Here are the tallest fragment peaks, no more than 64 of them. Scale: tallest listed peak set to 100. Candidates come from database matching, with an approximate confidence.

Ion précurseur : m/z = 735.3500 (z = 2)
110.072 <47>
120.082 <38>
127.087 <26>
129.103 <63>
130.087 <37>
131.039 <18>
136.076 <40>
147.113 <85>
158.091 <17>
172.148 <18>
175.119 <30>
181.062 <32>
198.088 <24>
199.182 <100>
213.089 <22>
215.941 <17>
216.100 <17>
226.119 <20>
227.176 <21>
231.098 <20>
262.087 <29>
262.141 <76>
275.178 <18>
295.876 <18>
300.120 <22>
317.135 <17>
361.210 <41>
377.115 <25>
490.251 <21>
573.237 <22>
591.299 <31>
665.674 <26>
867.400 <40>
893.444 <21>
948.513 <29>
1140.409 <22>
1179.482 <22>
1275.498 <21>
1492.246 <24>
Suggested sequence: ILNM(ox)DFETEVDK - 99%
Modifications: oxidation on M4
Calculated mass: 1468.6756 Da
Share of listed intensity explained: 53%
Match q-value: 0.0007
Source protein: Probable ATP-dependent RNA helicase DDX47 (DDX47, Q9H0S4)
Residues: 179-190
Annotated peaks:
y1 +K 147.113
y2 +D 262.141
y3 +V 361.210
y4 +E 490.251
y5 +T 591.299
y7 +FE 867.400
b2 +IL 227.176
y1-H2O 129.103
y1-NH3 130.087
a2 199.182
int ET-H2O 213.089
int ET 231.098
int NM(ox) 262.087
int NM(ox)D 377.115
imm(F) 120.082

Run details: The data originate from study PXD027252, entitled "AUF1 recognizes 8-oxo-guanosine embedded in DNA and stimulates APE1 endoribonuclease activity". The sample material stems from Homo sapiens. Peptides were generated by digestion with trypsin. Tandem mass spectra were obtained on Q Exactive by means of HCD fragmentation.